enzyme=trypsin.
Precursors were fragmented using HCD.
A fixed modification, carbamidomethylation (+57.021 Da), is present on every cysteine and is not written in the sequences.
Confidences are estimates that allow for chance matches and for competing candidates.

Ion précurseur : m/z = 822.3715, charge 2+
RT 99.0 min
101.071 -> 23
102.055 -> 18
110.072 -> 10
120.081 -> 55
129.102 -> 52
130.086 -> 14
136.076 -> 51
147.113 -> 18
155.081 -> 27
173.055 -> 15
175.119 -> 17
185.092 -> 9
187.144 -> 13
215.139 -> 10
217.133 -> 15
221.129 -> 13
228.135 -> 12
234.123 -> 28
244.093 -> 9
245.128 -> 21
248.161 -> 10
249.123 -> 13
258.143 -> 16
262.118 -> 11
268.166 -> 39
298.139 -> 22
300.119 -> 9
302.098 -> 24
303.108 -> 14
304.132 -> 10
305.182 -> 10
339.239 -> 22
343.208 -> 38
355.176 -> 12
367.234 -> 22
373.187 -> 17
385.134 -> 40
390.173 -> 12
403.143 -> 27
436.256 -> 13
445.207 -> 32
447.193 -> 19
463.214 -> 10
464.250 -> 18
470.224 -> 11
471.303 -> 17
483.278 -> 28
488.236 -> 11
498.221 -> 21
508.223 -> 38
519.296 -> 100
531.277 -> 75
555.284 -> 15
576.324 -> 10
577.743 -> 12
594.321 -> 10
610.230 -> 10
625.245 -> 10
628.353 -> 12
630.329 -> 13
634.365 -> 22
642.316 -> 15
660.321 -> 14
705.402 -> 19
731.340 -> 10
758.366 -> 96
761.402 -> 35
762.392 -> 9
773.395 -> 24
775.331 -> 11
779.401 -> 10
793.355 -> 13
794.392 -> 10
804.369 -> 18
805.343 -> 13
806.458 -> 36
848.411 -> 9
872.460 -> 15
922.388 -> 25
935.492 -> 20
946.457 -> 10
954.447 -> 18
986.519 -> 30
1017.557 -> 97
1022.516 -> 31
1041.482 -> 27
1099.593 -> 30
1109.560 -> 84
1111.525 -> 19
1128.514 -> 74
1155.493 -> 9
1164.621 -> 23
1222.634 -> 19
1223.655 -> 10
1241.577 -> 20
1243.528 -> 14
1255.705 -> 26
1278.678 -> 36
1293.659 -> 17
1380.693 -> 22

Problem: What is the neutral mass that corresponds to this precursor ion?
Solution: Evaluating 2 × (m/z − 1.00728) gives 1642.728 Da.

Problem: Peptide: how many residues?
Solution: 14 residues.

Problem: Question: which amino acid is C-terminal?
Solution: Lysine, symbol K.

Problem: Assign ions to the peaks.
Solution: immonium Q = 101.071; immonium E = 102.055; immonium F = 120.081; y1-H2O = 129.102; y1-NH3 = 130.086; y1 = 147.113; b2 = 173.055; y2-NH3 = 258.143; b3 = 302.098; internal FQP = 373.187; b4-H2O = 385.134; b4 = 403.143; b5-H2O = 498.221; y4 = 519.296; y5-NH3 = 630.329; y7 = 954.447; y8 = 1041.482; y9 = 1128.514

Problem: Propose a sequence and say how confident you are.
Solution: N(deam)GETISSCFQPFQK
Estimated probability: 0.98
Alternatives: none found